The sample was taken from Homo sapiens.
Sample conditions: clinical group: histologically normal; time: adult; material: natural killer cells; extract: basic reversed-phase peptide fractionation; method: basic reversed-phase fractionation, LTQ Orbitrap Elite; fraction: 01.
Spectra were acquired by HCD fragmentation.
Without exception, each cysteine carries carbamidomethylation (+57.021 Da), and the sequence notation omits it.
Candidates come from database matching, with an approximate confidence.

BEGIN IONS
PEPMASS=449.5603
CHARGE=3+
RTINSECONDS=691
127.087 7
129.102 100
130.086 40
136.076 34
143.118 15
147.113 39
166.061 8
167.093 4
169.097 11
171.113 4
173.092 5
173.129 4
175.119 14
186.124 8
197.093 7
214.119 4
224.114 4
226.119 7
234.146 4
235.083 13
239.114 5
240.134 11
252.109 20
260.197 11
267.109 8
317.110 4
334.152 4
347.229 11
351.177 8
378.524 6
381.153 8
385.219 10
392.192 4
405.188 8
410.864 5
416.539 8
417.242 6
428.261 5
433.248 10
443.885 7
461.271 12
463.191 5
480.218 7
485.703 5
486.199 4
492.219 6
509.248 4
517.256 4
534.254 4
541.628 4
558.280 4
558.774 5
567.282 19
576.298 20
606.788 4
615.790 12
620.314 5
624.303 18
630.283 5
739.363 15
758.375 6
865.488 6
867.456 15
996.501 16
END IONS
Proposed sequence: VNHEKYDNSLK (prob. 99%)
Elemental formula: C58H91N17O20; Explained intensity: 70%; Bonds covered: 10 of 10; Species: Homo sapiens; Neutral mass: 1345.659 Da
Assignments: 129.102 is y1-H2O, 130.086 is y1-NH3, 147.113 is y1, 136.076 is imm. Y, 252.109 is int NH, 576.298 is y5, 567.282 is y9++, 624.303 is y10++, 996.501 is y8, 867.456 is y7, 739.363 is y6, 461.271 is y4, 615.790 is y10-NH3++, 347.229 is y3, 260.197 is y2, 267.109 is int HE, 186.124 is a2, 416.539 is y10+++, 351.177 is b3, 381.153 is int NHE, 480.218 is b4, 197.093 is b2-NH3, 443.885 is prec-NH3+++, 378.524 is y9+++, 492.219 is b8-NH3++, 239.114 is int HE-CO, 558.774 is y9-NH3++, 463.191 is b4-NH3, 334.152 is b3-NH3, 214.119 is b2, 317.110 is int DNS, 509.248 is int NHEK, 224.114 is int NH-CO